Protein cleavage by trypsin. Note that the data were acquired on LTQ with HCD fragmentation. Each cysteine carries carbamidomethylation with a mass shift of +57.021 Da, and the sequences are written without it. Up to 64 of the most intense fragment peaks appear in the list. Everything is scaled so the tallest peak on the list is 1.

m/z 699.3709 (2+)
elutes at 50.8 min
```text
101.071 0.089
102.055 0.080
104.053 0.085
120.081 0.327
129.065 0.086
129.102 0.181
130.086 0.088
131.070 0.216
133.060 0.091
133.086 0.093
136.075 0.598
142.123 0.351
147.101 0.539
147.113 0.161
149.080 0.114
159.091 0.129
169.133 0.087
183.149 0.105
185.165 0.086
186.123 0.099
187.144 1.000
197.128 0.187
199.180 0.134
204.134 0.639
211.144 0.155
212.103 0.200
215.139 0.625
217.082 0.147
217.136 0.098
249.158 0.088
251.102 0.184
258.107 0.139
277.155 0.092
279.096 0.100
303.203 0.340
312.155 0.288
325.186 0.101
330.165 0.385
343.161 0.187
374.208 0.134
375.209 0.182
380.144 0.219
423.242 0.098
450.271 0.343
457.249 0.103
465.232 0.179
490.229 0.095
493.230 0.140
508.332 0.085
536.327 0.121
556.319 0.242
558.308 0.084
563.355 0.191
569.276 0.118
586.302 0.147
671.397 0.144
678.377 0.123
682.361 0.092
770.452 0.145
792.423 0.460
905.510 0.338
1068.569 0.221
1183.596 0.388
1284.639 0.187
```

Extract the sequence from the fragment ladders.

In neutral form, the 2+ precursor at m/z 699.3709 has a mass of 1396.727 Da.

y series read C-terminus first; origin at water plus a proton (19.018):
y1 147.113: +128.095 = K
y2 204.134: +57.021 = G
y3 303.203: +99.069 = V
y4 450.271: +147.068 = F
y5 563.355: +113.084 = L/I
y6 678.377: +115.022 = D
y7 792.423: +114.046 = N
y8 905.510: +113.087 = L/I
y9 1068.569: +163.059 = Y
y10 1183.596: +115.027 = D
y11 1284.639: +101.043 = T
Step from the final y ion to the whole peptide (MH+): 113.10 = L/I

b ladder (N-terminus first), start = proton (1.007):
b2 215.139: +214.132 = tentatively L/I + T, order unknown
b3 330.165: +115.026 = D
b4 493.230: +163.065 = Y

So the match is ITDYLNDLFVGK, and its mass works out to 1396.724 Da. The ladders do not distinguish L from I.

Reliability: near certain
Interpreted peaks: y1 (147.113), y2 (204.134), y3 (303.203), y4 (450.271), y5 (563.355), y6 (678.377), y7 (792.423), y8 (905.510), y9 (1068.569), y10 (1183.596), y11 (1284.639), b2 (215.139), b3 (330.165), b4 (493.230), y1-H2O (129.102), y1-NH3 (130.086), y2-H2O (186.123), b2-H2O (197.128), b3-H2O (312.155), a2 (187.144), a4 (465.232), TD internal (217.082), YL-CO internal (249.158), DY-CO internal (251.102), YL internal (277.155), DY internal (279.096), LND internal (343.161), TDY internal (380.144), NDLF internal (490.229), imm(F) (120.081), imm(Y) (136.075)